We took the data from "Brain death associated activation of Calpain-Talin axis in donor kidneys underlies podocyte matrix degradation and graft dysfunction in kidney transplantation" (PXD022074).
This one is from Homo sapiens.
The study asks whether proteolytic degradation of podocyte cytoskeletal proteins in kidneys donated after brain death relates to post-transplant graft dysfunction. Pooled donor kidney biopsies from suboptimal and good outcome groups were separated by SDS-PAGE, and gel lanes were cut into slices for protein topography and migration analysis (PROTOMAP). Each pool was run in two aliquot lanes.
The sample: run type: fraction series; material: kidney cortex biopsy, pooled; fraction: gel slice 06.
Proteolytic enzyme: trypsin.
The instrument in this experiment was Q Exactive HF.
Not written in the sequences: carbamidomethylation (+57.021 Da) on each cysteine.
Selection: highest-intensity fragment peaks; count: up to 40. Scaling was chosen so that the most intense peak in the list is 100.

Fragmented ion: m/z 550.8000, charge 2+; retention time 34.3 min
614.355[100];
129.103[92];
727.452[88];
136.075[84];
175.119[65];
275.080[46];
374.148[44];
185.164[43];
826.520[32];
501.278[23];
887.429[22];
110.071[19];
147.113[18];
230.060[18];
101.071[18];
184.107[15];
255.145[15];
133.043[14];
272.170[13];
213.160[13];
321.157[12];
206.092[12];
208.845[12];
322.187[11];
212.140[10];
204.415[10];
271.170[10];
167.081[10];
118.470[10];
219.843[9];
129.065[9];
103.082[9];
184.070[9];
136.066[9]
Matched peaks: y1 +R 175.119; y2 +P 272.170; y4 +TQ 501.278; y5 +I 614.355; y6 +I 727.452; y7 +V 826.520; b2 +CN 275.080; b3 +V 374.148; y2-NH3 255.145; a1 133.043; internal VI-CO 185.164; internal VI 213.160; immonium Q 101.071
Best candidate: CNVIITQPR (99%)
Modified residues: only the fixed ones | Calculated monoisotopic mass: 1099.5808 Da | Matched intensity: 56% | From protein: ATP-dependent RNA helicase DHX30 (DHX30, Q7L2E3) | Protein positions: 484-492 | Observed mass: 1099.585 Da